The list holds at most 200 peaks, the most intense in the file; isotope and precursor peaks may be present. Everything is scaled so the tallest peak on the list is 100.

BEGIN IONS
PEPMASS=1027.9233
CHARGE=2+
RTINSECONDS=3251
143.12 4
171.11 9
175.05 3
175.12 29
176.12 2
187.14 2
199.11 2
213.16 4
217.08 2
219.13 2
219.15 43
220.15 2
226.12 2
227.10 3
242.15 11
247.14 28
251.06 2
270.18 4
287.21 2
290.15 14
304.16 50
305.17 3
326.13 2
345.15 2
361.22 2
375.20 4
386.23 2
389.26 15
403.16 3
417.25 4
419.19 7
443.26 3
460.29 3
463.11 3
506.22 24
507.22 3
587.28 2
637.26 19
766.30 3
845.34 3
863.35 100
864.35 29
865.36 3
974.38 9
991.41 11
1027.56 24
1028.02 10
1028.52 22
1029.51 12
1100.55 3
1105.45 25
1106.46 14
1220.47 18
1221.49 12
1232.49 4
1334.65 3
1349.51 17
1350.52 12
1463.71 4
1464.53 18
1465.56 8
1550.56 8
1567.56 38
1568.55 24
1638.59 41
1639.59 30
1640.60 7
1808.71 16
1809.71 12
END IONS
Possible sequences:
#1 FVGLACDEDNQPEMSEDR [0.99]
Chemical formula: C83H127N23O34S2
Theoretical neutral mass: 2053.8357 Da
Mass error: -1.8 ppm
Explained intensity: 81%
Backbone bonds with an ion: 16 of 17
Source protein: Flavodoxin-like domain-containing protein (PANT1444_LOCUS19329, A0A6T7TZC0)
Location: 172-189
Neutral mass: 2053.832 Da
Residues the ladder does not order: F1-V2
Marked peaks:
internal GL-CO: 143.12
internal GL: 171.11
internal AC: 175.05
y1: 175.12
y1 13C: 176.12
internal PE-CO: 199.11
internal SE: 217.08
a2: 219.15
a2 13C: 220.15
internal QP: 226.12
internal PE: 227.10
internal GLA: 242.15
b2: 247.14
internal VGL: 270.18
y2: 290.15
b3: 304.16
b3 13C: 305.17
a4: 389.26
internal LACD: 403.16
b4: 417.25
y3: 419.19
internal CDED: 463.11
y4: 506.22
y4 13C: 507.22
y5: 637.26
y6: 766.30
y7-H2O: 845.34
y7: 863.35
y7 13C: 864.35
y7 13C2: 865.36
y8-NH3: 974.38
y8: 991.41
y9: 1105.45
y9 13C: 1106.46
y10: 1220.47
y11: 1349.51
y11 13C: 1350.52
y12: 1464.53
y13: 1567.56
y14: 1638.59
y14 13C: 1639.59
y14 13C2: 1640.60
y16: 1808.71
y16 13C: 1809.71

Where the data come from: Sample source (organism): Phaeocystis antarctica. The proteins had been digested by trypsin. For these measurements the instrument was Q Exactive.